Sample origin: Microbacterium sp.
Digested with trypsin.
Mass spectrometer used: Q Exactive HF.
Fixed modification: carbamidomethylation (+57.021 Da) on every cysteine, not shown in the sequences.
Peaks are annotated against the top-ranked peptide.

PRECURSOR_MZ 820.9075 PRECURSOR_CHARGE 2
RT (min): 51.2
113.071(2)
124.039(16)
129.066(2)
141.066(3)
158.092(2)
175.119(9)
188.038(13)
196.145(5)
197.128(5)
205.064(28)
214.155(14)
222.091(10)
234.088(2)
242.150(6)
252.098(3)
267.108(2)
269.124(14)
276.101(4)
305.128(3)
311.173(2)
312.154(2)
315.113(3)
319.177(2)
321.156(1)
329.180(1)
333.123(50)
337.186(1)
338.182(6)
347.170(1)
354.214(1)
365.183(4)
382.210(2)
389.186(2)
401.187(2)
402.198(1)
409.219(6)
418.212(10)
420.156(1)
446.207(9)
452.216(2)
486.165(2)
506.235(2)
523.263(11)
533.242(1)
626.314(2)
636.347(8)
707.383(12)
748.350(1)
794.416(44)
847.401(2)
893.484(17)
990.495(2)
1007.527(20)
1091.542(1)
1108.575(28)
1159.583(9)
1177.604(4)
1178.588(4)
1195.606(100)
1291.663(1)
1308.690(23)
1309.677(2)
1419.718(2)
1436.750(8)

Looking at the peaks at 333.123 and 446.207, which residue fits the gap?
With a residue mass of 113.084, leucine or isoleucine (L/I) matches the gap of 113.084.

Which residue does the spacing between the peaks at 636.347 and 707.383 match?
The difference is 71.036, which corresponds to alanine (A), residue mass 71.037.

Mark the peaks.
y1 (175.119), y2 (338.182), y3 (409.219), y4 (523.263), y5 (636.347), y6 (707.383), y7 (794.416), y8 (893.484), y9 (1007.527), y10 (1108.575), y11 (1195.606), y12 (1308.690), y13 (1436.750), b2 (205.064), b3 (333.123), b4 (446.207), b5 (533.242), b8 (847.401), y1-NH3 (158.092), y2-NH3 (321.156), y4-NH3 (506.235), y9-NH3 (990.495), y10-NH3 (1091.542), y11-H2O (1177.604), y11-NH3 (1178.588), y12-NH3 (1291.663), y13-NH3 (1419.718), b2-CH4SO (141.066), b3-CH4SO (269.124), b3-H2O (315.113), b4-CH4SO (382.210), a3 (305.128), a4 (418.212), int. QI-CO (214.155), int. QI (242.150), int. M[Oxidation]Q (276.101), int. QIS-H2O (311.173), int. QIS (329.180), int. M[Oxidation]QI (389.186), int. STNV (402.198)

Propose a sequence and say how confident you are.
GM[Oxidation]QISTNVSALNAYR (very strong)

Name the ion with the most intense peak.
m/z 1195.606 is assigned as y11, that is, the last 11 residues (STNVSALNAYR), charge 1+.

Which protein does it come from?
Flagellin (PWF71_04435, A0AAJ5VCU8, Microbacterium maritypicum), residues 2 to 16 (shared; other genes: 1).